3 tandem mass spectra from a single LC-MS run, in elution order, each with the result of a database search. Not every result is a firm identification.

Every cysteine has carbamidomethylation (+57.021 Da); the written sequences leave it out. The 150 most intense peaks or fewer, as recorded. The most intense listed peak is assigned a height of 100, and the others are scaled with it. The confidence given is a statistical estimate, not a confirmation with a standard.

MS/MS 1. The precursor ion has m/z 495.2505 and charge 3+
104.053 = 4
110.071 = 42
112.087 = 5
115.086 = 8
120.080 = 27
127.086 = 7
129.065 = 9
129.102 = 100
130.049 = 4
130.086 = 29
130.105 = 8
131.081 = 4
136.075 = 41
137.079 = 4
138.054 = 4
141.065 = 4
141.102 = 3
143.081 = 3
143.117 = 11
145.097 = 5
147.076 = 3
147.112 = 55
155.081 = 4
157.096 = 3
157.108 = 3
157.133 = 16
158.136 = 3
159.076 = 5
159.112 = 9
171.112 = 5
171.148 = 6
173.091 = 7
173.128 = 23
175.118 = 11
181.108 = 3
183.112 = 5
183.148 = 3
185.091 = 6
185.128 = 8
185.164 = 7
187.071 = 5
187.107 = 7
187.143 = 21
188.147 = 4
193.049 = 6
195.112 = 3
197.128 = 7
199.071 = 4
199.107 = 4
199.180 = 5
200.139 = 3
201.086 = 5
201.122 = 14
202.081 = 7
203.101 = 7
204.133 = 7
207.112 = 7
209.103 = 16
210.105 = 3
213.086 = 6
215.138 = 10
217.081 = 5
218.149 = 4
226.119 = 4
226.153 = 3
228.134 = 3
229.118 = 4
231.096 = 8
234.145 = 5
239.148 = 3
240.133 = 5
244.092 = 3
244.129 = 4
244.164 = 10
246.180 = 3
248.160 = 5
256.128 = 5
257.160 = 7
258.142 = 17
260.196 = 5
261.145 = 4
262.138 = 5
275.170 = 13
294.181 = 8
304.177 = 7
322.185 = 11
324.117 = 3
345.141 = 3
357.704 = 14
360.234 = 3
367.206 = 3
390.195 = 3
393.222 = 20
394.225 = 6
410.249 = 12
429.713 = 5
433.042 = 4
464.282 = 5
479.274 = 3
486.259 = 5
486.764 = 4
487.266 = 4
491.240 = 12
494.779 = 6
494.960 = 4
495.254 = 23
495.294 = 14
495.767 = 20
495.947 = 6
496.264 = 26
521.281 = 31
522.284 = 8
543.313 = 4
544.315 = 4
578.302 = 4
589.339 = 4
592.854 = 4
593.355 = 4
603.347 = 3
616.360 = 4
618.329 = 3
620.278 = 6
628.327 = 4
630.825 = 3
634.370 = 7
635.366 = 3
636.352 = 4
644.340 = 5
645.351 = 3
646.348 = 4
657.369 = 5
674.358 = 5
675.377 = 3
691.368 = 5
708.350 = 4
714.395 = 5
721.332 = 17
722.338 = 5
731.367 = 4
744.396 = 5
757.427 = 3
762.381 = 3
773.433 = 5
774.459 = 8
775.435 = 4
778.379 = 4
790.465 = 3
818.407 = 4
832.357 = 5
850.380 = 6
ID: HALAQLESE[Methyl]TDQK 60%; HALAQLESETD[Methyl]QK 20%
Fragment ions (first sequence): 129.102 y1-H2O, 147.112 y1, 110.071 imm. H, 521.281 b5, 130.086 y1-NH3, 393.222 b4, 721.332 y6, 258.142 y2-NH3, 209.103 b2, 275.170 y2, 491.240 y4, 322.185 b3, 130.105 y1-H2O iso1, 522.284 b5 iso1, 257.160 y2-H2O, 304.177 b3-H2O, 634.370 b6, 850.380 y7, 394.225 b4 iso1, 722.338 y6 iso1, 832.357 y7-H2O, 616.360 b6-H2O, 261.145 b5++, 390.195 y3, 345.141 int TDQ, 210.105 b2 iso1, 181.108 a2

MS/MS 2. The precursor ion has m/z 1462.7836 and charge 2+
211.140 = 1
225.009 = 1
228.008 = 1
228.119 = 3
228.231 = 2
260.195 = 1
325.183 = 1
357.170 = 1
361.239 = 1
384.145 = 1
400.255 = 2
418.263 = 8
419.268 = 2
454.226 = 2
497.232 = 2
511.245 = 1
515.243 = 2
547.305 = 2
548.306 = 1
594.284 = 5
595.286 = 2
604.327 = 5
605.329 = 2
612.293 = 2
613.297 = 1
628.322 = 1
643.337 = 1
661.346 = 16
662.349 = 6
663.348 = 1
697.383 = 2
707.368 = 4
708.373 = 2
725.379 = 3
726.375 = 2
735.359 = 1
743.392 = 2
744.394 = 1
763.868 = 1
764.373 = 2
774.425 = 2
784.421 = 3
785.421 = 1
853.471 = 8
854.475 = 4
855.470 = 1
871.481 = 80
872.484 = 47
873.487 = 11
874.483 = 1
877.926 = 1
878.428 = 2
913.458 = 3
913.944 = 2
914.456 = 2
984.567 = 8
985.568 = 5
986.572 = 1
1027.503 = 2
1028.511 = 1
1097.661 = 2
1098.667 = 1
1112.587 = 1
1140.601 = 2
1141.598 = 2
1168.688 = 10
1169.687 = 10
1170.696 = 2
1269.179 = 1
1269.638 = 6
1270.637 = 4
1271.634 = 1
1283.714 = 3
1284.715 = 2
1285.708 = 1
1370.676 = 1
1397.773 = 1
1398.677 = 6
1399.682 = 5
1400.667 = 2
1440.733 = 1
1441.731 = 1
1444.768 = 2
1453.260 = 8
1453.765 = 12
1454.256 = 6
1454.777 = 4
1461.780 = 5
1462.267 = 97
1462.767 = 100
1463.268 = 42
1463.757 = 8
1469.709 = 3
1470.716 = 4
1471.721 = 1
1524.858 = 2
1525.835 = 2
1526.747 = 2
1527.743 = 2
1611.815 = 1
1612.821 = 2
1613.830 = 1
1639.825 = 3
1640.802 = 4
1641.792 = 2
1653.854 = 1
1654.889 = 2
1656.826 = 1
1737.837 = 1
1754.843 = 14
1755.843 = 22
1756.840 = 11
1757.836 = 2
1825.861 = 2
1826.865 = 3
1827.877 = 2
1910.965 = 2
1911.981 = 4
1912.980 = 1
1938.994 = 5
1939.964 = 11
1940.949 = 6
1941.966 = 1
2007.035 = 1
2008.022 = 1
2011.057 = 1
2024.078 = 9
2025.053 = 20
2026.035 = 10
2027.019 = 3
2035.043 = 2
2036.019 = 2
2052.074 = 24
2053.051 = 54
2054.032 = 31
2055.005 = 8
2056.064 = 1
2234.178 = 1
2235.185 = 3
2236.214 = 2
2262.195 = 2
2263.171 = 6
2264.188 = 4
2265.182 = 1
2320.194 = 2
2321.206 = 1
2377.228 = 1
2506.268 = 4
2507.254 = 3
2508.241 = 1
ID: SGLEQIRENLEEAGIDALIPIGGEGTLK as its M+2 isotope 99%
Fragment ions: 871.481 y9, 872.484 y9 iso1, 2052.074 b19, 1755.843 b16 iso1, 661.346 y7, 1754.843 b16, 1453.765 precursor-NH3++ iso1, 873.487 y9 iso2, 1756.840 b16 iso2, 1168.688 y12, 1169.687 y12 iso1, 418.263 y4, 984.567 y10, 1453.260 precursor-NH3++, 853.471 y9-H2O, 1454.256 precursor-NH3++ iso2, 1269.638 b11, 1398.677 b12, 662.349 y7 iso1, 604.327 y6, 1938.994 b18, 1399.682 b12 iso1, 985.568 y10 iso1, 1270.637 b11 iso1, 854.475 y9-H2O iso1, 1470.716 b13 iso1, 1911.981 a18 iso1, 1826.865 b17 iso1, 1283.714 y13, 913.458 b8, 1639.825 b15, 1469.709 b13, 784.421 b7, 2235.185 a21 iso1, 1757.836 b16 iso3, 547.305 y5, 878.428 b16++ iso1, 1284.715 y13 iso1, 454.226 int PIGGE, 1141.598 b10 iso1, 1526.747 b14, 1097.661 y11, 914.456 b8 iso1, 1825.861 b17, 497.232 b5-H2O, 1910.965 a18, 1140.601 b10, 1170.696 y12 iso2, 2035.043 b19-NH3, 2262.195 b21, 419.268 y4 iso1, 1827.877 b17 iso2, 1527.743 b14 iso1, 1027.503 b9, 605.329 y6 iso1, 1524.858 y16, 515.243 b5, 1612.821 a15 iso1, 764.373 b14++ iso1, 774.425 y8, 400.255 y4-H2O, 1098.667 y11 iso1, 260.195 y2, 1611.815 a15, 1471.721 b13 iso2, 874.483 y9 iso3, 1912.980 a18 iso2, 511.245 int PIGGEG, 643.337 y7-H2O, 763.868 b14++, 2234.178 a21, 1370.676 a12, 785.421 b7 iso1, 1271.634 b11 iso2, 1028.511 b9 iso1, 325.183 int PIGG, 986.572 y10 iso2, 1737.837 b16-NH3, 663.348 y7 iso2, 877.926 b16++, 361.239 y3, 548.306 y5 iso1, 1613.830 a15 iso2, 1285.708 y13 iso2, 628.322 b6

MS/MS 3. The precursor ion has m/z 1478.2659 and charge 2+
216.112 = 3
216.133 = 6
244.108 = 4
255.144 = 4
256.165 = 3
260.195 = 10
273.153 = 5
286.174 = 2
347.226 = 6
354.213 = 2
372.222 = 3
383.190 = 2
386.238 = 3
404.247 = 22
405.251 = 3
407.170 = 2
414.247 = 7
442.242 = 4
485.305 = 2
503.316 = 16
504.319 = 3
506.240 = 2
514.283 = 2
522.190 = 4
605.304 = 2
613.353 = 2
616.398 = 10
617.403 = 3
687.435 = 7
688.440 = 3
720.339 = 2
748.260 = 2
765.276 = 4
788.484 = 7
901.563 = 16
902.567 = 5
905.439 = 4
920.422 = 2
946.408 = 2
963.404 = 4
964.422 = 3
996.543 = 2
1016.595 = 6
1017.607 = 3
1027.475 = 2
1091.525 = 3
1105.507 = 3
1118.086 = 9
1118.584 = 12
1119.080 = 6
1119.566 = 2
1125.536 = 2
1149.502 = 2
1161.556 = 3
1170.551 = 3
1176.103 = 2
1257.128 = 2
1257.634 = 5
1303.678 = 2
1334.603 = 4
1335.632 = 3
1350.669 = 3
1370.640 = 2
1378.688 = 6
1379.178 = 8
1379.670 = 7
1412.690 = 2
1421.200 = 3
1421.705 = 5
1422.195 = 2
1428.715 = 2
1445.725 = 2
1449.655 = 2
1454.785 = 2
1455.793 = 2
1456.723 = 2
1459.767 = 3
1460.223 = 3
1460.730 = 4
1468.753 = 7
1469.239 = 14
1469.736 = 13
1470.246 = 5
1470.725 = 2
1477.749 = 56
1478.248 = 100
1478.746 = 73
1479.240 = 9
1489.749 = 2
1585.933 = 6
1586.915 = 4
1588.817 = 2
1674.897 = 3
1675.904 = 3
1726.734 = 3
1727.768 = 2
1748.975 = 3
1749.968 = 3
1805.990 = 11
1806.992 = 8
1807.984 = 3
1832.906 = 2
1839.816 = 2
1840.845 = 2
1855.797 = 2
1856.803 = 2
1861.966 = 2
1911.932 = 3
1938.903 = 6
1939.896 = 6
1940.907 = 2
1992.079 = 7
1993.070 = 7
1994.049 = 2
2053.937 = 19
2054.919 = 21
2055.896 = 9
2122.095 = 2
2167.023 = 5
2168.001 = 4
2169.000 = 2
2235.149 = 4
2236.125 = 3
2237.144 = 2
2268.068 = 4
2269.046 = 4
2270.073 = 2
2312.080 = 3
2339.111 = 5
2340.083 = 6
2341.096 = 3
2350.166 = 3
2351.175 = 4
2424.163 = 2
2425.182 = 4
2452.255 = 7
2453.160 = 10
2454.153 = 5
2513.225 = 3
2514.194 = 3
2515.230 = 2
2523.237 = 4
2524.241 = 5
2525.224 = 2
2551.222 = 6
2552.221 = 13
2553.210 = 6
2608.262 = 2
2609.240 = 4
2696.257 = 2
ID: VVGWYDNEWGYSNRLVDLTALVGSKL as its M+1 isotope 90%
Fragment ions: 1478.248 precursor++ iso1, 1478.746 precursor++ iso2, 1477.749 precursor++, 404.247 y4, 2053.937 b17, 503.316 y5, 901.563 y9, 1469.239 precursor-NH3++, 1469.736 precursor-NH3++ iso1, 2552.221 b22 iso1, 1118.584 y20++ iso1, 1805.990 y17, 260.195 y2, 616.398 y6, 1479.240 precursor++ iso3, 1118.086 y20++, 1379.178 y24++ iso1, 1806.992 y17 iso1, 1379.670 y24++ iso2, 687.435 y7, 414.247 a4, 1992.079 y18, 1993.070 y18 iso1, 1468.753 precursor-H2O++, 788.484 y8, 1119.080 y20++ iso2, 2551.222 b22, 216.133 int SK, 1938.903 b16, 1016.595 y10, 1585.933 y15, 1939.896 b16 iso1, 2553.210 b22 iso2, 1378.688 y24++, 347.226 y3, 902.567 y9 iso1, 1470.246 precursor-NH3++ iso2, 1257.634 y22++ iso1, 273.153 int GSK, 2167.023 b18, 2524.241 a22 iso1, 2339.111 b20, 255.144 int GSK-H2O, 442.242 b4, 244.108 int GW, 2523.237 a22, 2351.175 y21 iso1, 2268.068 b19, 963.404 b8, 2235.149 y20, 216.112 int GW-CO, 256.165 b3, 2513.225 y22, 617.403 y6 iso1, 504.319 y5 iso1, 1017.607 y10 iso1, 1748.975 y16, 1807.984 y17 iso2, 386.238 y4-H2O, 1161.556 b20-NH3++, 1726.734 b14, 2350.166 y21, 372.222 int VGSK, 1749.968 y16 iso1, 688.440 y7 iso1, 405.251 y4 iso1, 485.305 y5-H2O, 1940.907 b16 iso2, 1257.128 y22++, 407.170 int GWY, 1149.502 b9, 506.240 int VGWY, 1839.816 b15, 2608.262 b23, 946.408 b8-NH3, 1027.475 b17++, 996.543 y18++, 2525.224 a22 iso2, 286.174 int LTA, 920.422 b15++, 720.339 b6, 1125.536 b19-H2O++, 605.304 b5

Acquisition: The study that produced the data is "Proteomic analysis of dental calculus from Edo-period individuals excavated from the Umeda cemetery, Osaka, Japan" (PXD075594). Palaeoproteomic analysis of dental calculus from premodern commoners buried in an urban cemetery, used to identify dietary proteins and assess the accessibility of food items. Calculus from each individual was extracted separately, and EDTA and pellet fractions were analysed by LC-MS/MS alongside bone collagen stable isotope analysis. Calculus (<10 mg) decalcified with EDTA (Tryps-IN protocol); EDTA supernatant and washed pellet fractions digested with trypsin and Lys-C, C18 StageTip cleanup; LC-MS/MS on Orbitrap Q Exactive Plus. Sample conditions: organism: Homo sapiens; material: dental calculus (archaeological). The digestion used trypsin. Fragmentation: HCD; instrument: Q Exactive Plus.